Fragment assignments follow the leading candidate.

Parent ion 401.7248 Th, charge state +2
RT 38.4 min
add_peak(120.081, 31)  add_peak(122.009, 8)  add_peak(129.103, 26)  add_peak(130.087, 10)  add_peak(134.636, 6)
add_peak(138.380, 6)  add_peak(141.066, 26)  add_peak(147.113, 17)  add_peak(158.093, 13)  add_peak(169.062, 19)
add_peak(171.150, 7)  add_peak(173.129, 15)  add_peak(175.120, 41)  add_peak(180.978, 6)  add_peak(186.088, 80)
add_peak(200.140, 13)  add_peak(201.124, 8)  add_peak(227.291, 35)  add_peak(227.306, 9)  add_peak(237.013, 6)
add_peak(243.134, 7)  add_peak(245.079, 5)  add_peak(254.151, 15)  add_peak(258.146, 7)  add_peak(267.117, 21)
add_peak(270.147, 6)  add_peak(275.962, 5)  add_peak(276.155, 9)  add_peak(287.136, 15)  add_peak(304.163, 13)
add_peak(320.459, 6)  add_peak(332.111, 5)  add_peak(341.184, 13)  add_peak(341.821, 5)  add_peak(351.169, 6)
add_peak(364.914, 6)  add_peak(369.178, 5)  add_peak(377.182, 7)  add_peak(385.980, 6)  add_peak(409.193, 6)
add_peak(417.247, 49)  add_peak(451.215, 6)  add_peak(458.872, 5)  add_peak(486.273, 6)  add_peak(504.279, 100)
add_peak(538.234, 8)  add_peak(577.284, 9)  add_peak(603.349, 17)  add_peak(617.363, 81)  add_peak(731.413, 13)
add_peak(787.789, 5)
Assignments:
| m/z | ion |
|---|---|
| 175.12 | y1 +R |
| 304.16 | y2 +E |
| 417.25 | y3 +I |
| 504.28 | y4 +S |
| 617.36 | y5 +L |
| 731.41 | y6 +N |
| 186.09 | b2 +AN |
| 287.14 | y2-NH3 |
| 486.27 | y4-H2O |
| 169.06 | b2-NH3 |
| 369.18 | b4-NH3 |
| 158.09 | a2 |
| 173.13 | internal-LS-CO |
| 201.12 | internal-LS |
| 243.13 | internal-IE |
Assignment: ANLSIER
Estimated probability: 95%
Mods: none
Monoisotopic mass: 801.4345 Da
Precursor error: +0.7 ppm
Explained intensity: 55%
Order taken from the database: none

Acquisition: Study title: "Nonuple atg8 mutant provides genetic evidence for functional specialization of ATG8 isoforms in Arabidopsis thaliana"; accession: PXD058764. organism=Arabidopsis thaliana. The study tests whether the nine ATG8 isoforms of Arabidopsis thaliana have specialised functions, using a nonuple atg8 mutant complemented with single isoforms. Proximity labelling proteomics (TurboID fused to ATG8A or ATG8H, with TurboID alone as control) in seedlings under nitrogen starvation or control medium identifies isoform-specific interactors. Proteolysis was carried out with trypsin. These are HCD spectra acquired on Orbitrap Exploris 480.